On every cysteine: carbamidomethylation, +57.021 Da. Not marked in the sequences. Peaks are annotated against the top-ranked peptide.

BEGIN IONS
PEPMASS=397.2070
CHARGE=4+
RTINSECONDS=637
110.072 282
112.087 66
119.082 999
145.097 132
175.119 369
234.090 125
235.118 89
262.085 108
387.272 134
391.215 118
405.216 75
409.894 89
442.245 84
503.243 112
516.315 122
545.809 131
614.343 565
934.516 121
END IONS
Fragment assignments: y(1) at 175.119 | y(3) at 387.272 | y(4) at 516.315 | y(8) at 934.516 | y(9)++ at 545.809 | y(10)++ at 614.343 | y(10)+++ at 409.894 | y(11)+++ at 442.245 | b(2) at 262.085 | a(2) at 234.090 | internal-PH at 235.118 | immonium H at 110.072 | immonium R-NH3 at 112.087
Best hit: TCPHRPPSHEVLR [0.99]
Chemical formula: C67H108N24O19S; Error: +2.9 ppm; Matched intensity: 61%; Precursor neutral mass: 1584.799 Da

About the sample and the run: Sample origin: Paracoccus denitrificans PD1222. The study asks how marine Proteobacteria assimilate glyoxylate derived from glycolate, and proposes the β-hydroxyaspartate cycle. The proteome of Paracoccus denitrificans grown on glycolate was compared with growth on succinate, with four replicate cultures per carbon source. Recorded for this sample: strain: PD1222; material: cells; time: mid-exponential phase; extract: SDS lysate, tryptic peptides (SP3). Digested with trypsin. The measurements were made on Q Exactive.